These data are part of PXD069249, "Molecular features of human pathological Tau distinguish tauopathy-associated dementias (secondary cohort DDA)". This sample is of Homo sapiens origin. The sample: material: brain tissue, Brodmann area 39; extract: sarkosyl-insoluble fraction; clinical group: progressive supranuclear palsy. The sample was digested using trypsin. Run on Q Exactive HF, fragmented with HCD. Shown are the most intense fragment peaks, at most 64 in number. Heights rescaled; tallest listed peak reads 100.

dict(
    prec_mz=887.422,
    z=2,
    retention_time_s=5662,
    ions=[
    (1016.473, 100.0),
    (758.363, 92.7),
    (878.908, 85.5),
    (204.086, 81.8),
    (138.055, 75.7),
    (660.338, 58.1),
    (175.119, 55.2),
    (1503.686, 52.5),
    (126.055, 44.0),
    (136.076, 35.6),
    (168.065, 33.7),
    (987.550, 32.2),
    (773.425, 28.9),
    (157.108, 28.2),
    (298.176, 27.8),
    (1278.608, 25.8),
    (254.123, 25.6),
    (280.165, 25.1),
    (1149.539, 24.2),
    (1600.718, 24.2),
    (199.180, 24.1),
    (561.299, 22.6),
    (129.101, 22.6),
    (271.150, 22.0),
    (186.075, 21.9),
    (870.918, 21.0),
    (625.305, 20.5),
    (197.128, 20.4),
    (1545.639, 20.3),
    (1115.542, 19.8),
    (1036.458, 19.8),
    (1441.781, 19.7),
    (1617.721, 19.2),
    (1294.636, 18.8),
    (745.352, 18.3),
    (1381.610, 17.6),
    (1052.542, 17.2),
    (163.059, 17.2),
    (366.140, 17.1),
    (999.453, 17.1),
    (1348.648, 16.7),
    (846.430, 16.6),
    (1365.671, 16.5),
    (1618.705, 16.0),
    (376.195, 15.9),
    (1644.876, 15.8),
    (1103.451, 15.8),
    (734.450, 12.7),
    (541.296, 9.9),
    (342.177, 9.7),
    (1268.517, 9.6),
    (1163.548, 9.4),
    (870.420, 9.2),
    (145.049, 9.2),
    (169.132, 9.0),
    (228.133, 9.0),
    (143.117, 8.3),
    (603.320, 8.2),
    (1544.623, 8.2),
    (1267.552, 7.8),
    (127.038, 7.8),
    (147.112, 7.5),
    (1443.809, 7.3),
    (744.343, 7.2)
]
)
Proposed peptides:
1. RNPQELYDVYCFAR (0.99)
Chemical formula: C79H116N22O23S | Explained intensity: 43% | Backbone bonds with an ion: 9 of 13 | From protein: Neurocan core protein (NCAN, O14594) | Organism: Homo sapiens | Order not shown by the fragments: P3-E5, Y7-D8, F12-A13
Annotation: 136.08 = imm(Y); 157.11 = y1-H2O; 175.12 = y1; 254.12 = b2-NH3; 271.15 = b2; 376.20 = y3-NH3; 625.31 = b5; 758.36 = y6; 878.91 = prec-NH3(2+); 999.45 = b8-NH3; 1016.47 = b8; 1036.46 = y8; 1115.54 = b9; 1149.54 = y9; 1278.61 = b10; 1381.61 = b11; 1503.69 = y12; 1600.72 = y13-NH3; 1617.72 = y13